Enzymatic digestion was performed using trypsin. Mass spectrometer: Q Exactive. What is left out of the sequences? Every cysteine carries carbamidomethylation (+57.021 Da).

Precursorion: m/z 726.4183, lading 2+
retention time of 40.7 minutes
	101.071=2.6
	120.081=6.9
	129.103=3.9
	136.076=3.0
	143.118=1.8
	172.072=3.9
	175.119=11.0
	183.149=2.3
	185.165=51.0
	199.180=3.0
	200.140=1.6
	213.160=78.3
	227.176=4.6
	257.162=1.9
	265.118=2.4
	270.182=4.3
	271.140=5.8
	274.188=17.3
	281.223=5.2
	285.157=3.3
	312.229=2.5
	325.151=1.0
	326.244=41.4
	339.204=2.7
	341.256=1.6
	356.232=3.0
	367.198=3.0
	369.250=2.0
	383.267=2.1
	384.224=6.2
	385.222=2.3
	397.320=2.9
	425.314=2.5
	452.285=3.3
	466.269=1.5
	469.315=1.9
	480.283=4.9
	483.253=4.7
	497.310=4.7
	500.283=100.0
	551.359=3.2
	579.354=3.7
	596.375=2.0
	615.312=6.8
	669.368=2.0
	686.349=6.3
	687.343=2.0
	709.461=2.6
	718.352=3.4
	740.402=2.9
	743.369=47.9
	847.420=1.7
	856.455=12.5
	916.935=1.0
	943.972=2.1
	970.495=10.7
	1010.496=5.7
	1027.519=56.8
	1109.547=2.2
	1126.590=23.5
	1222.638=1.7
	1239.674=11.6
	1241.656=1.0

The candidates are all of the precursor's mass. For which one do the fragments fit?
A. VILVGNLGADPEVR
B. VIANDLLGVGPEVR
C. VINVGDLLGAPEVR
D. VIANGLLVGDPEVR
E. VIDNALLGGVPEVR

A, VILVGNLGADPEVR. Matched b and y fragment ions: 16 for A, 5 for B, 5 for C, 6 for D and 5 for E.

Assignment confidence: 95%
Matched peaks: 175.119 -> y1 | 274.188 -> y2 | 500.283 -> y4 | 615.312 -> y5 | 686.349 -> y6 | 743.369 -> y7 | 856.455 -> y8 | 970.495 -> y9 | 1027.519 -> y10 | 1126.590 -> y11 | 1239.674 -> y12 | 213.160 -> b2 | 326.244 -> b3 | 425.314 -> b4 | 596.375 -> b6 | 709.461 -> b7 | 257.162 -> y2-NH3 | 385.222 -> y3-H2O | 483.253 -> y4-NH3 | 1010.496 -> y10-NH3 | 1222.638 -> y12-NH3 | 579.354 -> b6-NH3 | 185.165 -> a2 | 397.320 -> a4 | 172.072 -> internal-GN | 199.180 -> internal-IL-CO | 227.176 -> internal-IL | 270.182 -> internal-LVG | 271.140 -> internal-VGN | 285.157 -> internal-GNL | 383.267 -> internal-ILVG | 384.224 -> internal-LVGN